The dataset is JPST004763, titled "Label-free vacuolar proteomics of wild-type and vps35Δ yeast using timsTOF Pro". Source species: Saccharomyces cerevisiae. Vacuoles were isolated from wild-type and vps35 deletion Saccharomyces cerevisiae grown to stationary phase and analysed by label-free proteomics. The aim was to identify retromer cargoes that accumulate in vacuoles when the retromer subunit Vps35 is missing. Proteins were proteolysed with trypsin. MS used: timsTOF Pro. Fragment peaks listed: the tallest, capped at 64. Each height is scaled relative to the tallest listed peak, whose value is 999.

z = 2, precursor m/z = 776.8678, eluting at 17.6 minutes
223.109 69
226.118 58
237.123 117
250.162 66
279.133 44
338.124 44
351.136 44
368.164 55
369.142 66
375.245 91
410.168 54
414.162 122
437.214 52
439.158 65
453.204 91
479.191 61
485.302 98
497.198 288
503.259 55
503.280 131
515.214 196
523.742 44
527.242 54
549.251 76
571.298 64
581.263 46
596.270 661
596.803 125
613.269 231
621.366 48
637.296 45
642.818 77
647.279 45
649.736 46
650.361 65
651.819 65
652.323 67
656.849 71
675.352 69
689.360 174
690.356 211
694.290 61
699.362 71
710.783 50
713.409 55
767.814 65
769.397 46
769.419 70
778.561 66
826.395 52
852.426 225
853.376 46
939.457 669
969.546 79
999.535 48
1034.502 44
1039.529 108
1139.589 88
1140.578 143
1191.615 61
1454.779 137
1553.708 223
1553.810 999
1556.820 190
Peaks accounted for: 223.109 (a2); 414.162 (b3); 479.191 (internal YWE); 497.198 (b4-H2O); 503.280 (y4); 515.214 (b4); 596.270 (b5-H2O); 642.818 (y10-H2O 2+); 651.819 (y10 2+); 652.323 (y10 2+ iso1); 689.360 (y5); 852.426 (y6); 939.457 (y7); 1139.589 (y9)
Best candidate: SYYTVSYWEQVK (0.99)
Chemical formula: C74H101N15O22
Intensity explained: 37%
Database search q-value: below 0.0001
Source protein: Protein SNQ2 (SNQ2, P32568)
Observed mass: 1551.721 Da
Stretches of unproven order: S1-Y2, E9-K12